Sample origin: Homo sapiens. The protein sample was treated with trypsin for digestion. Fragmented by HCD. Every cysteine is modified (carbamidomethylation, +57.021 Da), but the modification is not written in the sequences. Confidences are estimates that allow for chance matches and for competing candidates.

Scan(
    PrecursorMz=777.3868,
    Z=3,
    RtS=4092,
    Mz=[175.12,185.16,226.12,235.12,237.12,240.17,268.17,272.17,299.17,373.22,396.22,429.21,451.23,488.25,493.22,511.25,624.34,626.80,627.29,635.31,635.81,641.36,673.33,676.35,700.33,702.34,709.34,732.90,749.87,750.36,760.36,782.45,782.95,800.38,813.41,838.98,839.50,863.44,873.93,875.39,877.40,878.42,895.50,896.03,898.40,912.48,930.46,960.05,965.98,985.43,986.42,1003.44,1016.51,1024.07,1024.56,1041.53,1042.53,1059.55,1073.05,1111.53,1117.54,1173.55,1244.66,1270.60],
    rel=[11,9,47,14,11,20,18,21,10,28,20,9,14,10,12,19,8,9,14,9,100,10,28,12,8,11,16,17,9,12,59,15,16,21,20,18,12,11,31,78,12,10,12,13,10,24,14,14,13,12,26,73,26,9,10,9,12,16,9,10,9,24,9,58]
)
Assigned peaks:
* 175.12 = y1
* 272.17 = y2
* 373.22 = y3
* 488.25 = y4
* 673.33 = y6
* 760.36 = y7
* 875.39 = y8
* 1003.44 = y9
* 1173.55 = y11
* 1270.60 = y12
* 635.81 = y12 2+
* 709.34 = y13 2+
* 641.36 = b6
* 813.41 = b8
* 912.48 = b9
* 1059.55 = b10
* 985.43 = y9-H2O
* 986.42 = y9-NH3
* 493.22 = y9-H2O 2+
* 626.80 = y12-H2O 2+
* 627.29 = y12-NH3 2+
* 700.33 = y13-H2O 2+
* 749.87 = y14-H2O 2+
* 750.36 = y14-NH3 2+
* 624.34 = b6-NH3
* 1041.53 = b10-H2O
* 1042.53 = b10-NH3
* 185.16 = a2
* 268.17 = PGI internal
* 299.17 = GIQ internal
* 396.22 = PGIQ internal
* 429.21 = VSQN internal
* 511.25 = PGIQD internal
Ranking:
  IVSQNVGDVFPGIQDSGQDTPR isolated at M+1 - 0.90
Share of listed intensity explained: 63%
Species: Homo sapiens
Measured neutral mass: 2329.139 Da (M+1 peak)
Order not fixed by the main ion series: I1-V6, G7-D8, G12-I13, G17-Q18